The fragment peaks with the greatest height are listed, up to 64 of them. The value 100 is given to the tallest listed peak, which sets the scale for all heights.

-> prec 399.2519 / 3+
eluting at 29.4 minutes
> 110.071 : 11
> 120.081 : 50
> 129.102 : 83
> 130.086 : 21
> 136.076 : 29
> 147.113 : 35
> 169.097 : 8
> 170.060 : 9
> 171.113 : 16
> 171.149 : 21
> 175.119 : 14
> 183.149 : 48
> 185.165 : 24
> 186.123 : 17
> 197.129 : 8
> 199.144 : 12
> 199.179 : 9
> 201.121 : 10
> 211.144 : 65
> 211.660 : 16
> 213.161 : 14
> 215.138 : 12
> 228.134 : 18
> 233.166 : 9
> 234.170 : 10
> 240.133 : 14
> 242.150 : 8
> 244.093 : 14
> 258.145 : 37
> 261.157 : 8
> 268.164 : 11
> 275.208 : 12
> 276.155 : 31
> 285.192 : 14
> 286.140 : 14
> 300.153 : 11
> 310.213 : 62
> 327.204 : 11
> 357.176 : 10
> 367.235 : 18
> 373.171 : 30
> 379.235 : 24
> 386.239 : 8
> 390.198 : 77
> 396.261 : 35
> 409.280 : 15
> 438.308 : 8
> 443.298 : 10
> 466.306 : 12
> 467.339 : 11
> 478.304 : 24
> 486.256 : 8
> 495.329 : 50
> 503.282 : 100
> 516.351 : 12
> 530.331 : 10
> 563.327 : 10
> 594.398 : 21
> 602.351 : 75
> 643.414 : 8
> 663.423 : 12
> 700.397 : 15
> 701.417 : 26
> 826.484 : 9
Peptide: GKPLVVVINEK
How sure: 0.99
Competing matches: none close
Mods: none | Intensity explained: 70% | Cleavages seen: 8 of 10 | Neutral mass: 1194.734 Da
Explained peaks: 503.28 y4; 129.10 y1-H2O; 390.20 y3; 602.35 y5; 211.14 int PL; 310.21 int PLV; 495.33 b5; 183.15 int PL-CO; 258.15 y2-H2O; 147.11 y1; 396.26 b4; 276.16 y2; 373.17 y3-NH3; 701.42 y6; 379.24 b4-NH3; 185.17 int LV-CO; 478.30 b5-NH3; 130.09 y1-NH3; 171.15 int VV-CO; 594.40 b6; 228.13 int IN; 186.12 b2; 409.28 int PLVV; 244.09 int NE; 213.16 int LV; 199.14 int VV; 327.20 int VIN; 357.18 int INE; 486.26 y4-NH3; 169.10 b2-NH3; 438.31 int KPLV

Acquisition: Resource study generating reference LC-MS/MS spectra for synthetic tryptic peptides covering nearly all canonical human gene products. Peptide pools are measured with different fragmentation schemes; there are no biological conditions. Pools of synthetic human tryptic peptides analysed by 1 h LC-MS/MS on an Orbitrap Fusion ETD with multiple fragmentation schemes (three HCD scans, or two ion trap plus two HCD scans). The sample: run type: standard. Fragmented using HCD. Material: synthetic peptides.